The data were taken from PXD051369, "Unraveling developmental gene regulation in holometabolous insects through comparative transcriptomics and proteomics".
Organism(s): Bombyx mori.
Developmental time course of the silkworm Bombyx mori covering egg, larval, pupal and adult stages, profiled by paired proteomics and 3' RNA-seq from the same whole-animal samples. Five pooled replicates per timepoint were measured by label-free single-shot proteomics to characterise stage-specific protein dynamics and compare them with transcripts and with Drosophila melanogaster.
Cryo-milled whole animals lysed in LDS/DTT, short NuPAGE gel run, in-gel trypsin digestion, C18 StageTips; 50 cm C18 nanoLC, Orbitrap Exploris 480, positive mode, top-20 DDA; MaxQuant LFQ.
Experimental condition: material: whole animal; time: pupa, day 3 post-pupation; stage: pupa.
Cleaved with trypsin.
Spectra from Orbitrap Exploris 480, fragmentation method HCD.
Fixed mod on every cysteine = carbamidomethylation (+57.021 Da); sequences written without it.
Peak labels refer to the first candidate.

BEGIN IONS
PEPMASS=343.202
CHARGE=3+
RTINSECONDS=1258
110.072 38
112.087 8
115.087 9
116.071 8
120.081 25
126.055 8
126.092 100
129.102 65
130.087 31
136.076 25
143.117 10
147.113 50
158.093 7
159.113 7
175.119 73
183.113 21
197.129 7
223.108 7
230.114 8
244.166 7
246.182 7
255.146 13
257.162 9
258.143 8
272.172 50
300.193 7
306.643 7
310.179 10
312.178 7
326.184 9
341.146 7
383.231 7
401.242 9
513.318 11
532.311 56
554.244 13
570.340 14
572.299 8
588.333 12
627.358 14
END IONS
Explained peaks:
| m/z | ion |
|---|---|
| 175.12 | y1 |
| 272.17 | y2 |
| 183.11 | b2-18 |
| 255.15 | y2-17 |
| 513.32 | y4 |
| 257.16 | y4^2 |
| 112.09 | R-17 immonium |
| 158.09 | y1-17 |
Call: SLNLSQLPR
How sure: 90%
Theoretical neutral mass: 1026.5822 Da
Bond coverage: 3 of 8
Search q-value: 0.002
Order not shown by the fragments: S1-S5, Q6-L7